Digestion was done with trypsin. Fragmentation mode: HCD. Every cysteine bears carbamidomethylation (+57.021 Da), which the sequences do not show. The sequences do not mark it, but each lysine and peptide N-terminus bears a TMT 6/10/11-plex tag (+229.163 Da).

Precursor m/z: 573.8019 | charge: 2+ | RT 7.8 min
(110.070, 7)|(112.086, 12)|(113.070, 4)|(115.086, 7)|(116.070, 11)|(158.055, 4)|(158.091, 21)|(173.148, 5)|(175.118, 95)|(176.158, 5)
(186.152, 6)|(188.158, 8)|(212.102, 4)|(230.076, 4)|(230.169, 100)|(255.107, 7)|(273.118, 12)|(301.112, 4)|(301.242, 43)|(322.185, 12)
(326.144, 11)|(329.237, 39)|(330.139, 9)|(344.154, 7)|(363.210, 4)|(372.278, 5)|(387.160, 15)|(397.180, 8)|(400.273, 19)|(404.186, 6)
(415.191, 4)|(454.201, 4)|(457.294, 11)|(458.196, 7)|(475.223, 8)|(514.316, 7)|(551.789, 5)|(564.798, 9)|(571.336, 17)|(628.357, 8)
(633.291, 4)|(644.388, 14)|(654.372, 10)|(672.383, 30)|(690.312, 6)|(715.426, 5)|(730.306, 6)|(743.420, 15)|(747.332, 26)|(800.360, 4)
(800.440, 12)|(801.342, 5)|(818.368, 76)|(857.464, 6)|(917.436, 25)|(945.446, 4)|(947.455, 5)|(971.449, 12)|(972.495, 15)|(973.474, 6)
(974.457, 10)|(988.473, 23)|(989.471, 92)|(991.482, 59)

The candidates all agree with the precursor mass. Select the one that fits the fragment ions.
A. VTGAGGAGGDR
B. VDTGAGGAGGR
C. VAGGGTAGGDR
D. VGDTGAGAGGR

C, which is VAGGGTAGGDR.

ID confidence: 99%
Identified fragments:
112.086: imm(R-NH3)
158.091: y1-NH3
175.118: y1
230.076: internal-GGD
230.169: whole tag
273.118: y2-NH3
301.112: internal-AGGD
301.242: a1
329.237: b1
330.139: y3-NH3
372.278: a2
387.160: y4-NH3
400.273: b2
404.186: y4
457.294: b3
458.196: y5-NH3
475.223: y5
514.316: b4
564.798: prec-H2O²⁺
571.336: b5
633.291: y7
644.388: a6
654.372: b6-H2O
672.383: b6
690.312: y8
715.426: a7
730.306: y9-NH3
743.420: b7
747.332: y9
800.360: y10-H2O
800.440: b8
801.342: y10-NH3
818.368: y10
857.464: b9
972.495: b10